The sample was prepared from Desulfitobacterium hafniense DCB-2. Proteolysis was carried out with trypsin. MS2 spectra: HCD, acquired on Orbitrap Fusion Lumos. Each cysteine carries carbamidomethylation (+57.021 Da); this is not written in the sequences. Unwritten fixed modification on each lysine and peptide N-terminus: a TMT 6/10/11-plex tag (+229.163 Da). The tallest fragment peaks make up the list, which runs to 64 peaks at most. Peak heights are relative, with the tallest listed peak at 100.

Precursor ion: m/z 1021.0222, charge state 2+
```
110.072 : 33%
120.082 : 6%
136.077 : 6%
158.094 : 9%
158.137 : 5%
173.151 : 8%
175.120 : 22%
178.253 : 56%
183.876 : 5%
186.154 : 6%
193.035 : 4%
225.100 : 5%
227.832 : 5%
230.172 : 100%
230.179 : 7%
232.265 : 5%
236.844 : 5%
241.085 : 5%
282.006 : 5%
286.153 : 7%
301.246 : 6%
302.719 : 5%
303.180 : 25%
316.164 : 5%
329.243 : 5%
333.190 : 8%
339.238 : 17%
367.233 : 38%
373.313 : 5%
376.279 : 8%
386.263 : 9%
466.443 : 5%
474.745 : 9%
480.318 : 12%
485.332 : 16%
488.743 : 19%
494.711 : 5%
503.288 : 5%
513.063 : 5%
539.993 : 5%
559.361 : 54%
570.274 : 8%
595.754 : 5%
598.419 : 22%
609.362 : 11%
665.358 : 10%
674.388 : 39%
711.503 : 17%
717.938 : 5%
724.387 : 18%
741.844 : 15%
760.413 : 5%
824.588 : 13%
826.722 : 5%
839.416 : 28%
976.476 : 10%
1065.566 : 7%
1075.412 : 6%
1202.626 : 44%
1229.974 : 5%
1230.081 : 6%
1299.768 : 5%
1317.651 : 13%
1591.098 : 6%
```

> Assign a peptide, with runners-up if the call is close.
HIEDDHYIDDLLSAR - near certain

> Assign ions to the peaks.
230.17 tag ion | 559.36 y5 | 1202.63 y10 | 674.39 y6 | 367.23 b1 | 110.07 imm. H | 839.42 b5 | 175.12 y1 | 724.39 b4 | 339.24 a1 | 741.84 b10++ | 1317.65 y11 | 480.32 b2 | 609.36 b3 | 976.48 b6 | 158.09 y1-NH3 | 333.19 y3 | 570.27 b7++ | 1065.57 y9 | 136.08 imm. Y | 316.16 y3-NH3

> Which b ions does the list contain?
b1, b2, b3, b4, b5, b6, b7 and b10.